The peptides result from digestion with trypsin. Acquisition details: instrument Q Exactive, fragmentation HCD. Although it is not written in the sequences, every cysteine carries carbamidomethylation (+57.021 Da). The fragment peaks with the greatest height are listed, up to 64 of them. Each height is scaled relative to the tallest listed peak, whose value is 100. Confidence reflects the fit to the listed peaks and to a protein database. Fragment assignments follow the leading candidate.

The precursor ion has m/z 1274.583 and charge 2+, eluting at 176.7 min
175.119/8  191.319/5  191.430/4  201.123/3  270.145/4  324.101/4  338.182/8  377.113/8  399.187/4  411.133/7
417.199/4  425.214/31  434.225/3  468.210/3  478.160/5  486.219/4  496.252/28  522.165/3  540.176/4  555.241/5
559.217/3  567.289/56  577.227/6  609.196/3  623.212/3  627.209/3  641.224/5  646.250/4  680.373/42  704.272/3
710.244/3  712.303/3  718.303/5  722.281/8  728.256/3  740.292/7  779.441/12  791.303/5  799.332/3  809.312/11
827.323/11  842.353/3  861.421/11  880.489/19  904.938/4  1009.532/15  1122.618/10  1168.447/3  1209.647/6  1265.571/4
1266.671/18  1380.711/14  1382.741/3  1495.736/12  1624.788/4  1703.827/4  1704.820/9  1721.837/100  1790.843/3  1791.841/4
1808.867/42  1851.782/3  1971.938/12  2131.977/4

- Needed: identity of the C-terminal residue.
  R, arginine.

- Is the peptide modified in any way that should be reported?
  No modification to report.

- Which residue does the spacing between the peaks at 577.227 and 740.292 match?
  The distance between the peaks is 163.065, which fits the residue mass of tyrosine (Y), 163.063.

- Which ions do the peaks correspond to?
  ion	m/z
y1	175.119
y2	338.182
y3	425.214
y4	496.252
y5	567.289
y6	680.373
y7	779.441
y8	880.489
y9	1009.532
y10	1122.618
y11	1209.647
y12	1266.671
y13	1380.711
y14	1495.736
y15	1624.788
y16	1721.837
y16²⁺	861.421
y17	1808.867
y17²⁺	904.938
y18	1971.938
y19	2131.977
b2	201.123
b4	417.199
b5	577.227
b6	740.292
b7	827.323
b10	1168.447
y16-H2O	1703.827
y16-NH3	1704.820
y17-H2O	1790.843
y17-NH3	1791.841
b3-H2O	270.145
b4-H2O	399.187
b5-H2O	559.217
b6-H2O	722.281
b7-H2O	809.312
a6	712.303
a7	799.332
prec-H2O²⁺	1265.571
internal CY	324.101
internal SEC	377.113
internal CYS	411.133
internal TSEC	478.160
internal SECY	540.176

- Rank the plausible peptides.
  VTSECYSPEDNGSLETVIAASYR
Estimated probability: 0.99